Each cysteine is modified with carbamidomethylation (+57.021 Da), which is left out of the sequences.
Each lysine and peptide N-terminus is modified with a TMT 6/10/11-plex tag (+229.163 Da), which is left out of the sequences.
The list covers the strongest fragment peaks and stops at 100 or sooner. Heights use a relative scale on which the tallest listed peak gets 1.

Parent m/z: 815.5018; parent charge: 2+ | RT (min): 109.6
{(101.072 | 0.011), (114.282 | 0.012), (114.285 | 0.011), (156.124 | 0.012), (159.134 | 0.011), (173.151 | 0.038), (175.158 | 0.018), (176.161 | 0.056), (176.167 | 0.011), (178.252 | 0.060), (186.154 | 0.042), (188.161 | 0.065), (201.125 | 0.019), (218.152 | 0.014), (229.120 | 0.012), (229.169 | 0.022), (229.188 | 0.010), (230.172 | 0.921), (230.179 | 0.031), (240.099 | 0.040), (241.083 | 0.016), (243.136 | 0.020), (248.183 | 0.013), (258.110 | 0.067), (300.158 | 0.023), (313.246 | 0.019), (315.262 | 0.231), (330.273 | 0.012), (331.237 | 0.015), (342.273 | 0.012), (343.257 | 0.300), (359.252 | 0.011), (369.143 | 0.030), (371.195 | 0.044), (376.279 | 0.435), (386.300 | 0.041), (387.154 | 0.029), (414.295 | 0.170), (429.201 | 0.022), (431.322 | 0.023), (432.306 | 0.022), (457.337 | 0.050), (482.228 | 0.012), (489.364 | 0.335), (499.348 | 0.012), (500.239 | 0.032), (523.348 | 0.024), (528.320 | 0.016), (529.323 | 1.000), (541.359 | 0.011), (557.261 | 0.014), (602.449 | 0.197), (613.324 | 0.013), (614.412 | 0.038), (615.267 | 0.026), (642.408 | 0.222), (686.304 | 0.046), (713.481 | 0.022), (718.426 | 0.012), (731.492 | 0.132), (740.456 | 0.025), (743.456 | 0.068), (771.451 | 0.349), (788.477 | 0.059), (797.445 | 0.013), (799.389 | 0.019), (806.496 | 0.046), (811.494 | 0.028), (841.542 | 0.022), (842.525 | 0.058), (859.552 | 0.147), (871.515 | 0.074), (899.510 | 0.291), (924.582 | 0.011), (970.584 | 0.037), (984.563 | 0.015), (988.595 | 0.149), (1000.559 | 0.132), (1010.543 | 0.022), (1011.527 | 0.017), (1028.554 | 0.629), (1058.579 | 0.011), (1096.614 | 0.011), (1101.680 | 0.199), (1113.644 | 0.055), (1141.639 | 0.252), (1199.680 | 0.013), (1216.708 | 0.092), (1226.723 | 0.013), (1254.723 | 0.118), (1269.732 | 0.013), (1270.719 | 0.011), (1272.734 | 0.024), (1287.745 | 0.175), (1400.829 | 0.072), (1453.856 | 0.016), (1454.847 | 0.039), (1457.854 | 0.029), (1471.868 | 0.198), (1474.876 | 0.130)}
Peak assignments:
y1	376.279
y2	489.364
y3	602.449
y4	731.492
y5	859.552
y6	988.595
y7	1101.680
y8	1216.708
y9	1287.745
b1	343.257
b2	414.295
b3	529.323
b4	642.408
b5	771.451
b6	899.510
b7	1028.554
b8	1141.639
b9	1254.723
y1-NH3	359.252
y4-H2O	713.481
y5-H2O	841.542
y5-NH3	842.525
y6-H2O	970.584
y8-NH3	1199.680
y9-H2O	1269.732
y9-NH3	1270.719
b7-H2O	1010.543
b7-NH3	1011.527
a1	315.262
a2	386.300
a4	614.412
a5	743.456
a6	871.515
a7	1000.559
a8	1113.644
a9	1226.723
p-H2O 2+	806.496
int. DI-CO	201.125
int. DI	229.120
int. EQ-H2O	240.099
int. IE	243.136
int. EQ	258.110
int. ADI	300.158
int. EQE-H2O	369.143
int. IEQ	371.195
int. EQE	387.154
int. ADIE	429.201
int. IEQE	500.239
immonium Q	101.072
cleaved tag	230.172
Putative IDs:
#1 LADIEQEILK [99%]
Modified residues: only the fixed ones
Calculated monoisotopic mass: 1628.9755 Da
Share of listed intensity explained: 83%
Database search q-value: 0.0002
Source protein: Hydro-lyase, Fe-S type, tartrate/fumarate subfamily, alpha subunit (Dhaf_4397, B8FVK0)
Protein positions: 221-230

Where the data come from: Sample source (organism): Desulfitobacterium hafniense DCB-2. Recorded for this sample: strain: DCB-2; material: cells; extract: OFF-Gel peptide fraction; fraction: 01. Peptides were produced with trypsin as the protease. Acquisition details: instrument Orbitrap Fusion Lumos, fragmentation HCD.